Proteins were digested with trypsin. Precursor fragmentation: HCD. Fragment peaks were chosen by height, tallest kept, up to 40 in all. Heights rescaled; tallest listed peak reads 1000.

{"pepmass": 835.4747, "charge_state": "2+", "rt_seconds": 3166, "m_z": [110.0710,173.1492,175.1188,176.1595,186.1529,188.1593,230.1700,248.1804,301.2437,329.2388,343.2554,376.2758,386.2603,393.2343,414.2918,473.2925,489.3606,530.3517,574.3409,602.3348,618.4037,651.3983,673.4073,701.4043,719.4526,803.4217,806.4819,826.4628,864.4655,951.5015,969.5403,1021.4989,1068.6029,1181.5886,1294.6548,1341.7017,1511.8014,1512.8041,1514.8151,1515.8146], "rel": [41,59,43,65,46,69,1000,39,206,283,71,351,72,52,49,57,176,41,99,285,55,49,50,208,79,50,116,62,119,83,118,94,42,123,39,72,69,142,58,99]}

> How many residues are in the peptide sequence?
A total of 11 residues.

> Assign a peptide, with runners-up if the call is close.
(tmt)-VGSEVYSTEIK(tmt)
Confidence in the match: 0.99
Other possibilities: -

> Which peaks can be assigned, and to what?
y1 376.28; y2 489.36; y3 618.40; y4 719.45; y5 806.48; y6 969.54; y10 1341.70; b1 329.24; b2 386.26; b3 473.29; b4 602.33; b5 701.40; b6 864.47; b7 951.50; b9 1181.59; a1 301.24; a4 574.34; a5 673.41; precursor-H2O²⁺ 826.46; tag ion 230.17